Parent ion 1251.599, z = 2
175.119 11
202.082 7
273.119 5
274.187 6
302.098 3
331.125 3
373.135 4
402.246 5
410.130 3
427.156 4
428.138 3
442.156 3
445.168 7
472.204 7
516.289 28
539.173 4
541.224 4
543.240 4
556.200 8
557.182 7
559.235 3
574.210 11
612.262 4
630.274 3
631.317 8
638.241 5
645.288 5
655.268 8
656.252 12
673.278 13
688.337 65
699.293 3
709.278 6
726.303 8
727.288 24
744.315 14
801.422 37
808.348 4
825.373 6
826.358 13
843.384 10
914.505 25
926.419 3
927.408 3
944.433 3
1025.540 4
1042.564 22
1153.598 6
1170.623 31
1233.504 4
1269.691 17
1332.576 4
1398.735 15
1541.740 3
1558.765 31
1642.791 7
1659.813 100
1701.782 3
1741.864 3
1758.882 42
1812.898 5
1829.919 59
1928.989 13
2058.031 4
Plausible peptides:
* NSAGN(deam)EVAVTC(cam)EVQQLLGDNQVR | 70%
What each peak is: 1659.813 y14, 688.337 y6, 1829.919 y16, 1758.882 y15, 801.422 y7, 1558.765 y13, 1170.623 y10, 516.289 y4, 914.505 y8, 727.288 b8-NH3, 1042.564 y9, 1269.691 y11, 1398.735 y12, 744.315 b8, 1928.989 y17, 826.358 b9-NH3, 673.278 b7, 656.252 b7-NH3, 574.210 b6, 175.119 y1, 843.384 b9, 556.200 b6-H2O, 655.268 b7-H2O, 726.303 b8-H2O, 631.317 y5, 557.182 b6-NH3, 202.082 b2, 1642.791 y14-NH3, 445.168 b5, 274.187 y2, 1153.598 y10-NH3, 825.373 b9-H2O, 402.246 y3, 273.119 b3, 1812.898 y16-NH3, 645.288 a7, 1025.540 y9-NH3, 1332.576 b13, 427.156 b5-H2O, 373.135 internal AGN(deam)E, 2058.031 y18, 1233.504 b12, 927.408 b10-NH3, 944.433 b10, 1741.864 y15-NH3, 428.138 b5-NH3, 302.098 internal GN(deam)E, 926.419 b10-H2O, 331.125 internal SAGN(deam), 1541.740 y13-NH3, 1701.782 b16

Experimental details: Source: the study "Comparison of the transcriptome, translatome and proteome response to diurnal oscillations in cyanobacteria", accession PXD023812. organism=Synechocystis sp. PCC 6803 substr. GT-I. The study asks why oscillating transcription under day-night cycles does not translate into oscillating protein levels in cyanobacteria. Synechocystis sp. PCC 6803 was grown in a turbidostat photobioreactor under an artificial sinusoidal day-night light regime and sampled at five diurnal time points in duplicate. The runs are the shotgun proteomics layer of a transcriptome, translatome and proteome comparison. Sample details: strain: PCC 6803 substrain GT-I; material: cells; medium: BG-11; setting: turbidostat photobioreactor, artificial day-night light regime, 7% CO2. Protein cleavage by trypsin. The instrument was Q Exactive HF, and the fragmentation method was HCD.